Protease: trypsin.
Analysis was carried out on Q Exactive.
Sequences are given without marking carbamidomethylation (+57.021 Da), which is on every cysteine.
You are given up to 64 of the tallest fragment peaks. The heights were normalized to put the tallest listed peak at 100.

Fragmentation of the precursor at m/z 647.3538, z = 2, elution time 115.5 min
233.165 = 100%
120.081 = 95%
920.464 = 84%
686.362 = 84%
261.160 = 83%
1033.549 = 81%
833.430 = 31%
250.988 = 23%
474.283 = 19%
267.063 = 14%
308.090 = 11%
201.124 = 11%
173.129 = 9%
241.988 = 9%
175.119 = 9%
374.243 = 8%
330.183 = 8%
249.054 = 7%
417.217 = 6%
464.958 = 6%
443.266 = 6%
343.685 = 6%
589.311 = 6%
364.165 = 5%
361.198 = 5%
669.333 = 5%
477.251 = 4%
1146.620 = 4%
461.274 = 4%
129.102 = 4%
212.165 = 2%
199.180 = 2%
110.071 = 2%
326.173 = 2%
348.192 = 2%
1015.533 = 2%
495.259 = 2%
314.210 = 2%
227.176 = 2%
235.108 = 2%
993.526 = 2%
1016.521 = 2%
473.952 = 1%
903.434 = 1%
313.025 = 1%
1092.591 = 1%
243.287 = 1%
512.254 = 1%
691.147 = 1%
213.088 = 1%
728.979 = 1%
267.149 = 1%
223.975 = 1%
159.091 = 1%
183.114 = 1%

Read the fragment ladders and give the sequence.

The neutral mass is 1292.693 Da for the 2+ precursor at m/z 647.3538.

y-ion ladder, read starting at the C-terminus, from H2O plus a proton (19.018):
y1 175.119: +156.101 = R
y2 361.198: +186.079 = W
y3 474.283: +113.085 = L/I
y4 589.311: +115.028 = D
y5 686.362: +97.051 = P
y6 833.430: +147.068 = F
y7 920.464: +87.034 = S
y8 1033.549: +113.085 = L/I
y9 1146.620: +113.071 = L/I
Gap between the last y ion and the whole peptide (MH+): 147.08 = F

The b-ion series, read from the N-terminus, with a start of 1.007 (one proton):
b2 261.160: +260.153 = a mass that would fit F + L/I
b3 374.243: +113.083 = L/I
b4 461.274: +87.031 = S

FLLSFPDIWR, calculated mass 1292.692 Da, is the peptide that was matched. Note that the steps do not separate L from I.

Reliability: almost certain, 99%
Labelled peaks: 120.081 is imm(F) | 159.091 is imm(W) | 173.129 is internal LS-CO | 175.119 is y1 | 183.114 is internal LS-H2O | 199.180 is internal LL-CO | 201.124 is internal LS | 213.088 is internal PD | 227.176 is internal LL | 233.165 is a2 | 235.108 is internal SF | 261.160 is b2 | 314.210 is internal LLS | 326.173 is internal PDI | 330.183 is internal LSF-H2O | 343.685 is y5(2+) | 348.192 is internal LSF | 361.198 is y2 | 374.243 is b3 | 417.217 is y6(2+) | 443.266 is b4-H2O | 461.274 is b4 | 474.283 is y3 | 512.254 is internal PDIW | 589.311 is y4 | 669.333 is y5-NH3 | 686.362 is y5 | 833.430 is y6 | 903.434 is y7-NH3 | 920.464 is y7 | 1015.533 is y8-H2O | 1016.521 is y8-NH3 | 1033.549 is y8 | 1146.620 is y9